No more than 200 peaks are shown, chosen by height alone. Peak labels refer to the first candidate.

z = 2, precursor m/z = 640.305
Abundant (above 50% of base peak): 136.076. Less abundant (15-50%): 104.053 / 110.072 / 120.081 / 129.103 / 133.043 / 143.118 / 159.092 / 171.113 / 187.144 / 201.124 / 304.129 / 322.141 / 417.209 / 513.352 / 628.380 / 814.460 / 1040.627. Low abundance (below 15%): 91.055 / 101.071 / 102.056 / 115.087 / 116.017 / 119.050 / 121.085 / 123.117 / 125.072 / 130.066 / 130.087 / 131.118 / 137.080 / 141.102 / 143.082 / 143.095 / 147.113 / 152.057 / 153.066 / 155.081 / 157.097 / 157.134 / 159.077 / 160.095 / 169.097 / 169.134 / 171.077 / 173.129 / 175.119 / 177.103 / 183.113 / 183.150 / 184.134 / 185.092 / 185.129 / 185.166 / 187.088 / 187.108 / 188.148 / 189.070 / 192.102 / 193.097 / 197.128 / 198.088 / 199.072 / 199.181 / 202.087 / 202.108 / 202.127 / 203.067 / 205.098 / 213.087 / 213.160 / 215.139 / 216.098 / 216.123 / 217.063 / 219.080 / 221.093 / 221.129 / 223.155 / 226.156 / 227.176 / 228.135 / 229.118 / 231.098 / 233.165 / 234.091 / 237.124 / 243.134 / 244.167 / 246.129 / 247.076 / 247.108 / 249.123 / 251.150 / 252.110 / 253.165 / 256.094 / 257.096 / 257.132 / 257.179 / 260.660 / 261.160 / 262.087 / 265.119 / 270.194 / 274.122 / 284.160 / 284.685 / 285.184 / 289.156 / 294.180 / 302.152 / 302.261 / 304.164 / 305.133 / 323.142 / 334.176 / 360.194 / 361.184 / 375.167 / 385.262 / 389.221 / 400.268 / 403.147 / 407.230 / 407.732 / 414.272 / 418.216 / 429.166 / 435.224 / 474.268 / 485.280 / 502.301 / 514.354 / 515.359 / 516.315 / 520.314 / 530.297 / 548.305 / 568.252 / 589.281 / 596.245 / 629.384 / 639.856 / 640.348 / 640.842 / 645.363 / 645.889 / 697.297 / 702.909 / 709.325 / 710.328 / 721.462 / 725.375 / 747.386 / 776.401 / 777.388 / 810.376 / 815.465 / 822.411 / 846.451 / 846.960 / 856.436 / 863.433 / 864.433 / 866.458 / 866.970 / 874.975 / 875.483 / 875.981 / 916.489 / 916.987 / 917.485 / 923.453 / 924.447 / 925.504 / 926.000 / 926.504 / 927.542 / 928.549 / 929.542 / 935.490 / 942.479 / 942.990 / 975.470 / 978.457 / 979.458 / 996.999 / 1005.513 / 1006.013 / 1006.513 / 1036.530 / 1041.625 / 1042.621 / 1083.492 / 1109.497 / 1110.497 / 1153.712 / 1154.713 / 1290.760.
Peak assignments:
* 102.056 = imm E
* 104.053 = imm M
* 143.118 = a2
* 171.113 = b2
* 175.119 = y1
* 302.152 = b3
* 304.164 = y2
* 516.315 = y4
* 645.363 = y5
* 776.401 = y6
* 863.433 = y7
* 864.433 = y7 isotope
* 978.457 = y8
* 979.458 = y8 isotope
* 1109.497 = y9
* 1110.497 = y9 isotope
Assignment: GLMDSMEVLER
Match confidence: very likely
Formula: C52H90N14O19S2; Calculated monoisotopic mass: 1278.5948 Da; Share of listed intensity explained: 13%; Cleavages seen: 8 of 10; Stretches of unproven order: G1-L2, V8-L9
Apparently also in the isolation window: LGYTIC[Carbamidomethyl]TGGTENHLLLWDLRPK (4+, m/z 640.09): y1 147.113, y2 244.167, b3 334.176, y3 400.268, b4 435.224, y4 513.352, b5 548.305, y5 628.380, y6 814.460, y7 927.542, y8 1040.627, y9 1153.712

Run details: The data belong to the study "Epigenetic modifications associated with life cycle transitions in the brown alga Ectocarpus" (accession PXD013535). The biological material was derived from Ectocarpus siliculosus. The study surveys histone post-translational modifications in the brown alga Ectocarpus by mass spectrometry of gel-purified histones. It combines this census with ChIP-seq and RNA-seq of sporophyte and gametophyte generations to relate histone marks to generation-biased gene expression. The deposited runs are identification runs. Conditions of this sample: strain: Ec32; material: histones from isolated nuclei; extract: acid-extracted histones, SDS-PAGE gel band, protease digest. Proteins were proteolysed with trypsin. Measured on Q Exactive HF-X (HCD).